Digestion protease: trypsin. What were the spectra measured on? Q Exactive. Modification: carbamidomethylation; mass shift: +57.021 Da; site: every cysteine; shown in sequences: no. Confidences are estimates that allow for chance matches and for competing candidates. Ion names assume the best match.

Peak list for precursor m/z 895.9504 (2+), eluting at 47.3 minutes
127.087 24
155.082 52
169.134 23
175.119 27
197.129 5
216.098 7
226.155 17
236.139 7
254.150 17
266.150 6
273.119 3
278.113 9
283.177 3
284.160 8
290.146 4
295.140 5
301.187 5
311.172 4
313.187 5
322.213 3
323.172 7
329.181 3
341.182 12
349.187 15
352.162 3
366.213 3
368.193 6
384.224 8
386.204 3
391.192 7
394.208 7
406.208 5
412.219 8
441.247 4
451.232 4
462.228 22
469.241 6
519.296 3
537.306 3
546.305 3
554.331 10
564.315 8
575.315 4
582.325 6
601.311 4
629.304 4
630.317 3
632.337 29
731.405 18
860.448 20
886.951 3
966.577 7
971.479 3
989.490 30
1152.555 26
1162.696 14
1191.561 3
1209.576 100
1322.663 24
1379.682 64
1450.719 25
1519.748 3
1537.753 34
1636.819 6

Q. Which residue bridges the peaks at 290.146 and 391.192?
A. The difference is 101.046, which corresponds to threonine (T), residue mass 101.048.

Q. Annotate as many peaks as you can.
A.
175.119	y(1)
290.146	y(2)
391.192	y(3)
462.228	y(4)
575.315	y(5)
632.337	y(6)
731.405	y(7)
860.448	y(8)
989.490	y(9)
1152.555	y(10)
1209.576	y(11)
1322.663	y(12)
1379.682	y(13)
1450.719	y(14)
1537.753	y(15)
1636.819	y(16)
155.082	b(2)
254.150	b(3)
341.182	b(4)
412.219	b(5)
469.241	b(6)
582.325	b(7)
273.119	y(2)-NH3
971.479	y(9)-H2O
1191.561	y(11)-H2O
1519.748	y(15)-H2O
236.139	b(3)-H2O
323.172	b(4)-H2O
394.208	b(5)-H2O
451.232	b(6)-H2O
564.315	b(7)-H2O
127.087	a(2)
226.155	a(3)
313.187	a(4)
384.224	a(5)
441.247	a(6)
554.331	a(7)
886.951	p-H2O++
169.134	PV-CO internal
197.129	PV internal
216.098	SAG internal
266.150	PVS-H2O internal
284.160	PVS internal
329.181	SAGL internal

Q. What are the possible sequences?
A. GPVSAGLGYEEVGIATDR, probability 99%

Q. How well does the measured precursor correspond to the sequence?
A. Calculated m/z: 895.9496; error: +0.9 ppm.

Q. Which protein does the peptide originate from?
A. Dihydrolipoyl dehydrogenase (lpdA, Q0RFF4), residues 268 to 285.

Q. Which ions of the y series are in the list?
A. y1, y2, y3, y4, y5, y6, y7, y8, y9, y10, y11, y12, y13, y14, y15 and y16.